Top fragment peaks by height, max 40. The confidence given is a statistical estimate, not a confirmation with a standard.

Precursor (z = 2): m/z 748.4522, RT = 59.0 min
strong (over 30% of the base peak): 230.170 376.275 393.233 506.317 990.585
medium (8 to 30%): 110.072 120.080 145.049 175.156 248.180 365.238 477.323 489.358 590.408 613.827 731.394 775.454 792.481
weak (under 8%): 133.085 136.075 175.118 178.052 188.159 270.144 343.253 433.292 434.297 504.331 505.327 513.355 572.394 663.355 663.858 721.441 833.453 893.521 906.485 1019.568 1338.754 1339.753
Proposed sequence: [TMT6plex]-YLPTAMLTK[TMT6plex] [confident]
Modified residues: a TMT 6/10/11-plex tag on the N-terminus and a TMT 6/10/11-plex tag on K9 | Theoretical neutral mass: 1494.8886 Da | Mass error: +0.9 ppm | Bond coverage: 7 of 8 | Observed mass: 1494.890 Da
Peaks accounted for:
- 136.075: imm Y
- 230.170: tag ion
- 270.144: int PTA
- 365.238: a1+
- 376.275: y1+
- 393.233: b1+
- 477.323: y2+
- 506.317: b2+
- 572.394: y3-H2O+
- 590.408: y3+
- 721.441: y4+
- 775.454: b5+
- 792.481: y5+
- 906.485: b6+
- 990.585: y7+
- 1019.568: b7+

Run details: Digested with trypsin.